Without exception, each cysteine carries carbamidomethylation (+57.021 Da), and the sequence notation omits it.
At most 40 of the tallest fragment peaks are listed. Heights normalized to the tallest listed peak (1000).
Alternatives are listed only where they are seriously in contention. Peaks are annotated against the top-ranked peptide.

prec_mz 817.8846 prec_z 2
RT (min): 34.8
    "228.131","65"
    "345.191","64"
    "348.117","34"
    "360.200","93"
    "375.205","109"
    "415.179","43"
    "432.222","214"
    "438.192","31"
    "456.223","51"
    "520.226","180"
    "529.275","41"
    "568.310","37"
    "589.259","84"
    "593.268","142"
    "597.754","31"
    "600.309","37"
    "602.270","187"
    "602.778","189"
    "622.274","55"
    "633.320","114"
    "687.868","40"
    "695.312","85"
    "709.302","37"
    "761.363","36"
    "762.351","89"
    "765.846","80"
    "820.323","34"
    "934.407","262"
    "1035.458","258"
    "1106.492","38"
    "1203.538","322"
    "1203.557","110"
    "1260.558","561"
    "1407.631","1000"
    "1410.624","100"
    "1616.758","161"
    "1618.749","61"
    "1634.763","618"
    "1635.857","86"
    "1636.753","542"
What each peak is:
- 360.200: y3 +ANR
- 520.226: y4 +C
- 633.320: y5 +L
- 762.351: y6 +E
- 934.407: y8 +DG
- 1035.458: y9 +T
- 1106.492: y10 +A
- 1203.538: y11 +P
- 602.270: y11++
- 1260.558: y12 +G
- 1407.631: y13 +F
- 228.131: b2 +NI
- 375.205: b3 +F
- 432.222: b4 +G
- 529.275: b5 +P
- 600.309: b6 +A
- 593.268: y11-H2O++
- 622.274: y12-NH3++
- 695.312: y13-H2O++
- 1634.763: precursor
- 415.179: internal DGEL
ID: NIFGPATDGELCANR
Assignment confidence: 0.99
Modified residues: only the fixed ones
Elemental formula: C68H107N21O24S
Calculated monoisotopic mass: 1633.7519 Da
Precursor error: +1.7 ppm
Explained intensity: 71%
Backbone bonds with an ion: 10 of 14
Protein: Glucose-6-phosphate 1-dehydrogenase (zwf, A0A0H3C940)

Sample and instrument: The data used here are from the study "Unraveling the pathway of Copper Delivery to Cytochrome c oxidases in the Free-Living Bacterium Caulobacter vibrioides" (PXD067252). The sample comes from Caulobacter vibrioides NA1000. Conditions of this sample: strain: NA1000; material: whole cells. For digestion, trypsin was used. Data were collected on timsTOF Pro.